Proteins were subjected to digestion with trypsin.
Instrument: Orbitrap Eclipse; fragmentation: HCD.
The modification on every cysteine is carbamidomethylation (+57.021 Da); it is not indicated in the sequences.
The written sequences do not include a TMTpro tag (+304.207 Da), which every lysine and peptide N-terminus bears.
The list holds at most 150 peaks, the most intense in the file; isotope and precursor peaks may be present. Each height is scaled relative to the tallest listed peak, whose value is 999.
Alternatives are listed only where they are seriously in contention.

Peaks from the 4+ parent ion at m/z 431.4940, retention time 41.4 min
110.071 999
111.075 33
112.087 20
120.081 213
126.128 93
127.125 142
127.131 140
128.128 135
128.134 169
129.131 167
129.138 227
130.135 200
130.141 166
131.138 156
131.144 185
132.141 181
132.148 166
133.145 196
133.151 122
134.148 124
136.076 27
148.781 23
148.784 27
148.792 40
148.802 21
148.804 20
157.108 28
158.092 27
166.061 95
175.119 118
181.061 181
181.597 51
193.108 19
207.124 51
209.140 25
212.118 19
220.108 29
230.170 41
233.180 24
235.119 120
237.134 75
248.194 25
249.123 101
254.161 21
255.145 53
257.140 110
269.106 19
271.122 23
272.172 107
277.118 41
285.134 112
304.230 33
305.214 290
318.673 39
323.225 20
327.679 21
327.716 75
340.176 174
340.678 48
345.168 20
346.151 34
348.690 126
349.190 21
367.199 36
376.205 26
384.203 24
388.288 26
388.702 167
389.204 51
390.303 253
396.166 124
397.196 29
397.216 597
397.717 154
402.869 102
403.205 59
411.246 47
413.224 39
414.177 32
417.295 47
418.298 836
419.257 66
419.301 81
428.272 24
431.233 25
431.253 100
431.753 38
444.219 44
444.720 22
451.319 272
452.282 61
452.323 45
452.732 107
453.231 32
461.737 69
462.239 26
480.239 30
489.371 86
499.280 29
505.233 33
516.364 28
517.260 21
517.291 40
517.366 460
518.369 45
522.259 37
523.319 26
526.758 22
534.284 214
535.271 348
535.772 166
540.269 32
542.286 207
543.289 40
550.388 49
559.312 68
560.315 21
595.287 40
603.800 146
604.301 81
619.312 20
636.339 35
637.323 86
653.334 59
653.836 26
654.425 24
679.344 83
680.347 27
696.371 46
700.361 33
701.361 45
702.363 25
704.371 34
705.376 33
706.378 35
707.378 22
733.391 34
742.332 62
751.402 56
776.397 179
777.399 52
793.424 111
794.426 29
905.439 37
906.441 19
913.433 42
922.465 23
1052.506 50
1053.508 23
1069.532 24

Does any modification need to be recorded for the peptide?
No modifications to list.

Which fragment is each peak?
175.119 [y1], 272.172 [y2], 428.272 [y3], 559.312 [y4], 696.371 [y5], 348.690 [y5++], 793.424 [y6], 397.216 [y6++], 922.465 [y7], 461.737 [y7++], 1069.532 [y8], 535.271 [y8++], 603.800 [y9++], 402.869 [y9+++], 653.334 [y10++], 418.298 [b1], 517.366 [b2], 654.425 [b3], 327.716 [b3++], 157.108 [y1-H2O], 158.092 [y1-NH3], 254.161 [y2-H2O], 255.145 [y2-NH3], 411.246 [y3-NH3], 542.286 [y4-NH3], 679.344 [y5-NH3], 340.176 [y5-NH3++], 776.397 [y6-NH3], 388.702 [y6-NH3++], 905.439 [y7-NH3], 452.732 [y7-H2O++], 1052.506 [y8-NH3], 526.758 [y8-NH3++], 595.287 [y9-NH3++], 390.303 [a1], 489.371 [a2], 207.124 [int. PH-CO], 209.140 [int. VH-CO], 235.119 [int. PH], 237.134 [int. VH], 249.123 [int. FE-CO], 257.140 [int. HF-CO], 269.106 [int. HM], 277.118 [int. FE], 285.134 [int. HF], 384.203 [int. VHF], 396.166 [int. HFE-H2O], 414.177 [int. HFE], 522.259 [int. PHMR], 619.312 [int. PHMRP], 110.071 [immonium H], 112.087 [immonium R-NH3], 120.081 [immonium F], 305.214 [cleaved tag], 126.128 [reporter ion], 127.125 [reporter ion], 127.131 [reporter ion], 128.128 [reporter ion], 128.134 [reporter ion], 129.131 [reporter ion], 129.138 [reporter ion], 130.135 [reporter ion], 130.141 [reporter ion], 131.138 [reporter ion], 131.144 [reporter ion], 132.141 [reporter ion], 132.148 [reporter ion], 133.145 [reporter ion], 133.151 [reporter ion], 134.148 [reporter ion], 111.075 [immonium H isotope], 340.678 [y5-NH3++ isotope], 349.190 [y5++ isotope], 389.204 [y6-NH3++ isotope], 397.717 [y6++ isotope], 403.205 [y9+++ isotope], 419.301 [b1 isotope], 453.231 [y7-H2O++ isotope], 462.239 [y7++ isotope], 518.369 [b2 isotope], 535.772 [y8++ isotope], 543.289 [y4-NH3 isotope], 560.315 [y4 isotope], 604.301 [y9++ isotope], 653.836 [y10++ isotope], 680.347 [y5-NH3 isotope], 777.399 [y6-NH3 isotope], 794.426 [y6 isotope], 906.441 [y7-NH3 isotope], 1053.508 [y8-NH3 isotope]

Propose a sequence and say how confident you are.
1. LVHFEPHMRPR - firm, 99%

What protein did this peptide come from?
Mitochondrial amidoxime-reducing component 1 (Mtarc1, Q9CW42), residues 183 to 193.

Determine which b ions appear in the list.
b1, b2 and b3.

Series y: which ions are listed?
y1, y2, y3, y4, y5, y6, y7, y8, y9 and y10.